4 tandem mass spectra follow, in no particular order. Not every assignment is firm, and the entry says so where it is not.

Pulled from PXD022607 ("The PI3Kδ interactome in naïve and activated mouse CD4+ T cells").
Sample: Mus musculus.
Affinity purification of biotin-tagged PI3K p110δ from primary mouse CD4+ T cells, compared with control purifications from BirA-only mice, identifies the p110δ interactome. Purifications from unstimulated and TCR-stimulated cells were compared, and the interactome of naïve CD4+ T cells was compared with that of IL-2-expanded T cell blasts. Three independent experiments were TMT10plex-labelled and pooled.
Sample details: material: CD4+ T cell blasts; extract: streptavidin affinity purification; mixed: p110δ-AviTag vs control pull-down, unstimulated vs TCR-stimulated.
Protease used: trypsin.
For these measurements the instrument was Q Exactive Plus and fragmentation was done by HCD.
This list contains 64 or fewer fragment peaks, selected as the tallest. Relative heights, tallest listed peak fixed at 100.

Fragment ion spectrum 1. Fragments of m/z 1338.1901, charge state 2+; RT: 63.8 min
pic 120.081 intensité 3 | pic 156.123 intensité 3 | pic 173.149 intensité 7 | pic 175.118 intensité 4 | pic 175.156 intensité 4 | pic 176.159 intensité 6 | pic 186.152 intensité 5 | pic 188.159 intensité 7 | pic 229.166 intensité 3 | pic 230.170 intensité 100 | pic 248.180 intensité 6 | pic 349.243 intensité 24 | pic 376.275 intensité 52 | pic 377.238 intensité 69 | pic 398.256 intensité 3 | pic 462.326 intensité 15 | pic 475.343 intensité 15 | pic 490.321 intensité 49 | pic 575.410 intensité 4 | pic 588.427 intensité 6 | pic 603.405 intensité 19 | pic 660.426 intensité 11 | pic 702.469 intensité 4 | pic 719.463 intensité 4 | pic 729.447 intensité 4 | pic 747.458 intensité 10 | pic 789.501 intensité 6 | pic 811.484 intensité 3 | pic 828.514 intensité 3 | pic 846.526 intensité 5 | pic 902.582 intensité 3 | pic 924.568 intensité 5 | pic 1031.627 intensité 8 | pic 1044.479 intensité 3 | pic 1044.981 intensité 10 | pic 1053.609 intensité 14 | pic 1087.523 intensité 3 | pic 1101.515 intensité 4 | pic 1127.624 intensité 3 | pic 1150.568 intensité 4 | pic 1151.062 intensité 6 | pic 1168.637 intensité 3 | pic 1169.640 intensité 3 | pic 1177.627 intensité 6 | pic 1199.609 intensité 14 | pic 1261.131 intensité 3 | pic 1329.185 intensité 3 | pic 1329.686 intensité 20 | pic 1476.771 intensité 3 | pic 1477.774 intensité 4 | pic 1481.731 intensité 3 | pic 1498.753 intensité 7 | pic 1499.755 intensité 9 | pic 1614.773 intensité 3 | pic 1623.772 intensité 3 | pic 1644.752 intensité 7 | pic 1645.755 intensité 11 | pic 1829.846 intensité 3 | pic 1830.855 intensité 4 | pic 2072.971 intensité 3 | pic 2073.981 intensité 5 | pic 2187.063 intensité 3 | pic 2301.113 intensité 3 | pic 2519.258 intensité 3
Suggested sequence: (+229.16)-FIIGSVSEDNSEDEISNLVK(+229.16) + a sodium ion in place of a proton (+21.982 Da) (site open) (prob. 90%)
Fragment assignments:
pic 120.081 intensité 3 (immonium F) | pic 156.123 intensité 3 (?) | pic 173.149 intensité 7 (?) | pic 175.118 intensité 4 (?) | pic 175.156 intensité 4 (?) | pic 176.159 intensité 6 (?) | pic 186.152 intensité 5 (?) | pic 188.159 intensité 7 (?) | pic 229.166 intensité 3 (?) | pic 230.170 intensité 100 (tag ion) | pic 248.180 intensité 6 (?) | pic 349.243 intensité 24 (a1) | pic 376.275 intensité 52 (y1) | pic 377.238 intensité 69 (b1) | pic 398.256 intensité 3 (?) | pic 462.326 intensité 15 (a2) | pic 475.343 intensité 15 (y2) | pic 490.321 intensité 49 (b2) | pic 575.410 intensité 4 (a3) | pic 588.427 intensité 6 (y3) | pic 603.405 intensité 19 (b3) | pic 660.426 intensité 11 (b4) | pic 702.469 intensité 4 (y4) | pic 719.463 intensité 4 (a5) | pic 729.447 intensité 4 (b5-H2O) | pic 747.458 intensité 10 (b5) | pic 789.501 intensité 6 (y5) | pic 811.484 intensité 3 (?) | pic 828.514 intensité 3 (b6-H2O) | pic 846.526 intensité 5 (b6) | pic 902.582 intensité 3 (y6) | pic 924.568 intensité 5 (?) | pic 1031.627 intensité 8 (y7) | pic 1044.479 intensité 3 (?) | pic 1044.981 intensité 10 (?) | pic 1053.609 intensité 14 (?) | pic 1087.523 intensité 3 (?) | pic 1101.515 intensité 4 (?) | pic 1127.624 intensité 3 (?) | pic 1150.568 intensité 4 (?) | pic 1151.062 intensité 6 (?) | pic 1168.637 intensité 3 (?) | pic 1169.640 intensité 3 (?) | pic 1177.627 intensité 6 (b9) | pic 1199.609 intensité 14 (?) | pic 1261.131 intensité 3 (?) | pic 1329.185 intensité 3 (p-H2O++) | pic 1329.686 intensité 20 (p-NH3++) | pic 1476.771 intensité 3 (?) | pic 1477.774 intensité 4 (?) | pic 1481.731 intensité 3 (y11-NH3) | pic 1498.753 intensité 7 (y11) | pic 1499.755 intensité 9 (y11 isotope) | pic 1614.773 intensité 3 (?) | pic 1623.772 intensité 3 (?) | pic 1644.752 intensité 7 (b13) | pic 1645.755 intensité 11 (b13 isotope) | pic 1829.846 intensité 3 (y14) | pic 1830.855 intensité 4 (y14 isotope) | pic 2072.971 intensité 3 (y17) | pic 2073.981 intensité 5 (y17 isotope) | pic 2187.063 intensité 3 (?) | pic 2301.113 intensité 3 (?) | pic 2519.258 intensité 3 (?)

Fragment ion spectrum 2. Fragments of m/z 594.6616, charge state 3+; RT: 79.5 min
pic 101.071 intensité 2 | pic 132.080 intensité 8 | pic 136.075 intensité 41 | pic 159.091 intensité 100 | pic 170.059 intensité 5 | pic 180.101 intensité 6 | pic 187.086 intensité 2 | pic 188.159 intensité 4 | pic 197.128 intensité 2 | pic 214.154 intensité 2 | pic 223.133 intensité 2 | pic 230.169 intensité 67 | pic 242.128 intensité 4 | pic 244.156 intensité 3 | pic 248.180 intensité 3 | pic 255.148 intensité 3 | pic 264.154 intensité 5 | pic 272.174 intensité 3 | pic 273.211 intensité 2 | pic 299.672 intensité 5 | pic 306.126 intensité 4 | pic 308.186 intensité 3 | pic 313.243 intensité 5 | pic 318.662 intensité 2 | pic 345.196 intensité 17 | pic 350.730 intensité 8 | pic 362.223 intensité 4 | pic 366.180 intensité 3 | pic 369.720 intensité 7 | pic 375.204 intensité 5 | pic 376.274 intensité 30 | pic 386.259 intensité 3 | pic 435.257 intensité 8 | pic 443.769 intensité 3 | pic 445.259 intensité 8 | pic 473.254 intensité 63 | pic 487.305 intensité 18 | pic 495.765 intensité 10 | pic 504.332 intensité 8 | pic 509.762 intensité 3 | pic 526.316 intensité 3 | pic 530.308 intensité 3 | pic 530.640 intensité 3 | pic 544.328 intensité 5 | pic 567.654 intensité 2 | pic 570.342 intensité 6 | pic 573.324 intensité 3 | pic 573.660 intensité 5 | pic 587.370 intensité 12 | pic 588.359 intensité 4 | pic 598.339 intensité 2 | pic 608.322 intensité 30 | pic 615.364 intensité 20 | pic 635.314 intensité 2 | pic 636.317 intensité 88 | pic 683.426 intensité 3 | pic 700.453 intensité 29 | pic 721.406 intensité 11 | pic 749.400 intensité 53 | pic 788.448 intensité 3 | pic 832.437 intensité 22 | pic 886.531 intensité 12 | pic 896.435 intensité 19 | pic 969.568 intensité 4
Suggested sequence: (+229.16)-DQYLM(+15.99)WLT(-18.01)QK(+229.16) (prob. 90%)
Chemical formula: C77[13C]8H130N16[15N]2O21S
Calculated monoisotopic mass: 1780.9588 Da
Precursor mass error: +2.4 ppm
Fragment assignments:
pic 101.071 intensité 2 (immonium Q) | pic 132.080 intensité 8 (?) | pic 136.075 intensité 41 (immonium Y) | pic 159.091 intensité 100 (immonium W) | pic 170.059 intensité 5 (?) | pic 180.101 intensité 6 (?) | pic 187.086 intensité 2 (?) | pic 188.159 intensité 4 (?) | pic 197.128 intensité 2 (internal LT(-18.01)) | pic 214.154 intensité 2 (?) | pic 223.133 intensité 2 (?) | pic 230.169 intensité 67 (tag ion) | pic 242.128 intensité 4 (?) | pic 244.156 intensité 3 (y2-NH3++) | pic 248.180 intensité 3 (?) | pic 255.148 intensité 3 (?) | pic 264.154 intensité 5 (?) | pic 272.174 intensité 3 (?) | pic 273.211 intensité 2 (?) | pic 299.672 intensité 5 (?) | pic 306.126 intensité 4 (?) | pic 308.186 intensité 3 (?) | pic 313.243 intensité 5 (?) | pic 318.662 intensité 2 (?) | pic 345.196 intensité 17 (b1) | pic 350.730 intensité 8 (y4++) | pic 362.223 intensité 4 (?) | pic 366.180 intensité 3 (?) | pic 369.720 intensité 7 (?) | pic 375.204 intensité 5 (?) | pic 376.274 intensité 30 (y1) | pic 386.259 intensité 3 (?) | pic 435.257 intensité 8 (y5-NH3++) | pic 443.769 intensité 3 (y5++) | pic 445.259 intensité 8 (a2) | pic 473.254 intensité 63 (b2) | pic 487.305 intensité 18 (y2-NH3) | pic 495.765 intensité 10 (?) | pic 504.332 intensité 8 (y2) | pic 509.762 intensité 3 (?) | pic 526.316 intensité 3 (?) | pic 530.308 intensité 3 (?) | pic 530.640 intensité 3 (?) | pic 544.328 intensité 5 (?) | pic 567.654 intensité 2 (?) | pic 570.342 intensité 6 (y3-NH3) | pic 573.324 intensité 3 (p-CH4SO+++) | pic 573.660 intensité 5 (p-CH4SO+++ isotope) | pic 587.370 intensité 12 (y3) | pic 588.359 intensité 4 (?) | pic 598.339 intensité 2 (?) | pic 608.322 intensité 30 (a3) | pic 615.364 intensité 20 (?) | pic 635.314 intensité 2 (?) | pic 636.317 intensité 88 (b3) | pic 683.426 intensité 3 (y4-NH3) | pic 700.453 intensité 29 (y4) | pic 721.406 intensité 11 (a4) | pic 749.400 intensité 53 (b4) | pic 788.448 intensité 3 (?) | pic 832.437 intensité 22 (b5-CH4SO) | pic 886.531 intensité 12 (y5) | pic 896.435 intensité 19 (b5) | pic 969.568 intensité 4 (y6-CH4SO)

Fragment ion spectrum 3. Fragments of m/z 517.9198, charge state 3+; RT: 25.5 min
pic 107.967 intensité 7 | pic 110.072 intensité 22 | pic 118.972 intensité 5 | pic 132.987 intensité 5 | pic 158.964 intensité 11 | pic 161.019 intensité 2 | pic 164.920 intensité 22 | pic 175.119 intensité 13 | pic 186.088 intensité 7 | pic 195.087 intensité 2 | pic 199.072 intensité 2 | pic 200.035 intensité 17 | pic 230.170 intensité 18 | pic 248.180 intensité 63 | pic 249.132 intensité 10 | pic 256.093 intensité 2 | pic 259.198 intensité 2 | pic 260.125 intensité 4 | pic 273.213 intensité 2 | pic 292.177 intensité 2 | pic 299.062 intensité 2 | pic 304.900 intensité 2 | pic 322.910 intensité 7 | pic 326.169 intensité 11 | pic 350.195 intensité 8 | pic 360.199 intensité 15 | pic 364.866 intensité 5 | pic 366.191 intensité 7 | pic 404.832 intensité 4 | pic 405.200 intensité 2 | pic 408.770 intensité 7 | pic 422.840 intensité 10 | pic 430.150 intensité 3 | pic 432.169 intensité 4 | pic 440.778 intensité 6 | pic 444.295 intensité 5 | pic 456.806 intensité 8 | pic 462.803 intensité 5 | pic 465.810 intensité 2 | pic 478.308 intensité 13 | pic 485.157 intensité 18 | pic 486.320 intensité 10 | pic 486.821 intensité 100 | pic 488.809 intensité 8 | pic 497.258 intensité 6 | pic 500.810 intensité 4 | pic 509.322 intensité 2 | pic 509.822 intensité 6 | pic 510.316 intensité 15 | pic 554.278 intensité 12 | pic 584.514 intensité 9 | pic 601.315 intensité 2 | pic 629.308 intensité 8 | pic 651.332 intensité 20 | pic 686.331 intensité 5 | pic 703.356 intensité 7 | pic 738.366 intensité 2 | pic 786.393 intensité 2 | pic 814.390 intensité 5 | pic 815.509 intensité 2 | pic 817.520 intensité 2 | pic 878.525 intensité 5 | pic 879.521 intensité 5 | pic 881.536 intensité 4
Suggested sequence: (+229.16)-QGSGSGQ(-17.03)SPGHGQR (prob. 60%) or (+229.16)-Q(-17.03)GSGSGQSPGHGQR (prob. 15%)
Fragment assignments, taking the likeliest candidate:
pic 107.967 intensité 7 (?) | pic 110.072 intensité 22 (immonium H) | pic 118.972 intensité 5 (?) | pic 132.987 intensité 5 (?) | pic 158.964 intensité 11 (?) | pic 161.019 intensité 2 (?) | pic 164.920 intensité 22 (?) | pic 175.119 intensité 13 (y1) | pic 186.088 intensité 7 (?) | pic 195.087 intensité 2 (?) | pic 199.072 intensité 2 (?) | pic 200.035 intensité 17 (?) | pic 230.170 intensité 18 (tag ion) | pic 248.180 intensité 63 (?) | pic 249.132 intensité 10 (y4++) | pic 256.093 intensité 2 (internal SGQ(-17.03)) | pic 259.198 intensité 2 (?) | pic 260.125 intensité 4 (?) | pic 273.213 intensité 2 (?) | pic 292.177 intensité 2 (?) | pic 299.062 intensité 2 (?) | pic 304.900 intensité 2 (?) | pic 322.910 intensité 7 (?) | pic 326.169 intensité 11 (y6++) | pic 350.195 intensité 8 (?) | pic 360.199 intensité 15 (y3) | pic 364.866 intensité 5 (?) | pic 366.191 intensité 7 (?) | pic 404.832 intensité 4 (?) | pic 405.200 intensité 2 (?) | pic 408.770 intensité 7 (?) | pic 422.840 intensité 10 (?) | pic 430.150 intensité 3 (?) | pic 432.169 intensité 4 (?) | pic 440.778 intensité 6 (?) | pic 444.295 intensité 5 (?) | pic 456.806 intensité 8 (?) | pic 462.803 intensité 5 (?) | pic 465.810 intensité 2 (?) | pic 478.308 intensité 13 (?) | pic 485.157 intensité 18 (?) | pic 486.320 intensité 10 (?) | pic 486.821 intensité 100 (?) | pic 488.809 intensité 8 (?) | pic 497.258 intensité 6 (y4) | pic 500.810 intensité 4 (?) | pic 509.322 intensité 2 (?) | pic 509.822 intensité 6 (?) | pic 510.316 intensité 15 (?) | pic 554.278 intensité 12 (y5) | pic 584.514 intensité 9 (?) | pic 601.315 intensité 2 (?) | pic 629.308 intensité 8 (b5-NH3) | pic 651.332 intensité 20 (y6) | pic 686.331 intensité 5 (b6-NH3) | pic 703.356 intensité 7 (b6) | pic 738.366 intensité 2 (y7) | pic 786.393 intensité 2 (a7) | pic 814.390 intensité 5 (b7) | pic 815.509 intensité 2 (?) | pic 817.520 intensité 2 (?) | pic 878.525 intensité 5 (?) | pic 879.521 intensité 5 (?) | pic 881.536 intensité 4 (?)

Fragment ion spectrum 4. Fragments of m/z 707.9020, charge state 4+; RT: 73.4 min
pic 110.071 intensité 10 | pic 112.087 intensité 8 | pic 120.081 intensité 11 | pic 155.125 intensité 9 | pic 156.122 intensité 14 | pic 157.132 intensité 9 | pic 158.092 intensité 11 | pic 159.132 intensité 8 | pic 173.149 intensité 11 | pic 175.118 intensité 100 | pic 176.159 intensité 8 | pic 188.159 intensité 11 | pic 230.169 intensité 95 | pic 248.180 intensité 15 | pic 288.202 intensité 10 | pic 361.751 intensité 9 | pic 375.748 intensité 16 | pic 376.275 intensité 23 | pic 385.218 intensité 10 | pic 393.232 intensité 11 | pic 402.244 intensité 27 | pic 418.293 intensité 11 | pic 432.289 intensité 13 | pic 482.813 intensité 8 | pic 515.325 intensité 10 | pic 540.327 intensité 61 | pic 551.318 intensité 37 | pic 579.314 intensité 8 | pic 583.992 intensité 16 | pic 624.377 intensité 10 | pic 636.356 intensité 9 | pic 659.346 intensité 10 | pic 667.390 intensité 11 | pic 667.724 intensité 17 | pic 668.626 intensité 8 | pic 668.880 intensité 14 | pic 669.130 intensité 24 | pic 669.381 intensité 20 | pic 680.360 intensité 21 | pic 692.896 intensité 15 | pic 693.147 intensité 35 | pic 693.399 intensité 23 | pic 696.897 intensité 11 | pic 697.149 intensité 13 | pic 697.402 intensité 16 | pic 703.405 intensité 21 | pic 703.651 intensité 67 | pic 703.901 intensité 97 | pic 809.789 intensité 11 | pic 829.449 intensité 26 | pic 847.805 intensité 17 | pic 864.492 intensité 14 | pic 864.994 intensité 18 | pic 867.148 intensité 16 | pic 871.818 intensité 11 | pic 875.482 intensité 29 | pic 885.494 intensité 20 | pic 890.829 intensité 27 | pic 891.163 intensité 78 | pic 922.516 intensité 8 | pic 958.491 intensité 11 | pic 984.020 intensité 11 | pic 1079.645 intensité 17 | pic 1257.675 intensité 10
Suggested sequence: (+229.16)-YK(+229.16)ITDIIGK(+229.16)EEGLGAENLR and a sodium ion in place of a proton (+21.982 Da), position not fixed by the fragments (prob. 90%)
Fragment assignments:
pic 110.071 intensité 10 (?) | pic 112.087 intensité 8 (immonium R-NH3) | pic 120.081 intensité 11 (?) | pic 155.125 intensité 9 (?) | pic 156.122 intensité 14 (?) | pic 157.132 intensité 9 (?) | pic 158.092 intensité 11 (y1-NH3) | pic 159.132 intensité 8 (?) | pic 173.149 intensité 11 (?) | pic 175.118 intensité 100 (y1) | pic 176.159 intensité 8 (?) | pic 188.159 intensité 11 (?) | pic 230.169 intensité 95 (tag ion) | pic 248.180 intensité 15 (?) | pic 288.202 intensité 10 (y2) | pic 361.751 intensité 9 (?) | pic 375.748 intensité 16 (b2++) | pic 376.275 intensité 23 (?) | pic 385.218 intensité 10 (y3-NH3) | pic 393.232 intensité 11 (b1) | pic 402.244 intensité 27 (y3) | pic 418.293 intensité 11 (?) | pic 432.289 intensité 13 (b3++) | pic 482.813 intensité 8 (b4++) | pic 515.325 intensité 10 (?) | pic 540.327 intensité 61 (b5++) | pic 551.318 intensité 37 (?) | pic 579.314 intensité 8 (?) | pic 583.992 intensité 16 (y14+++) | pic 624.377 intensité 10 (b10+++) | pic 636.356 intensité 9 (?) | pic 659.346 intensité 10 (y6) | pic 667.390 intensité 11 (b11+++) | pic 667.724 intensité 17 (b11+++ isotope) | pic 668.626 intensité 8 (?) | pic 668.880 intensité 14 (?) | pic 669.130 intensité 24 (?) | pic 669.381 intensité 20 (?) | pic 680.360 intensité 21 (?) | pic 692.896 intensité 15 (?) | pic 693.147 intensité 35 (?) | pic 693.399 intensité 23 (?) | pic 696.897 intensité 11 (?) | pic 697.149 intensité 13 (?) | pic 697.402 intensité 16 (?) | pic 703.405 intensité 21 (p-H2O++++) | pic 703.651 intensité 67 (p-NH3++++) | pic 703.901 intensité 97 (p-NH3++++ isotope) | pic 809.789 intensité 11 (b16+++) | pic 829.449 intensité 26 (y8) | pic 847.805 intensité 17 (b17+++) | pic 864.492 intensité 14 (?) | pic 864.994 intensité 18 (?) | pic 867.148 intensité 16 (?) | pic 871.818 intensité 11 (?) | pic 875.482 intensité 29 (y14++) | pic 885.494 intensité 20 (b18+++) | pic 890.829 intensité 27 (?) | pic 891.163 intensité 78 (?) | pic 922.516 intensité 8 (?) | pic 958.491 intensité 11 (y9) | pic 984.020 intensité 11 (?) | pic 1079.645 intensité 17 (b5) | pic 1257.675 intensité 10 (?)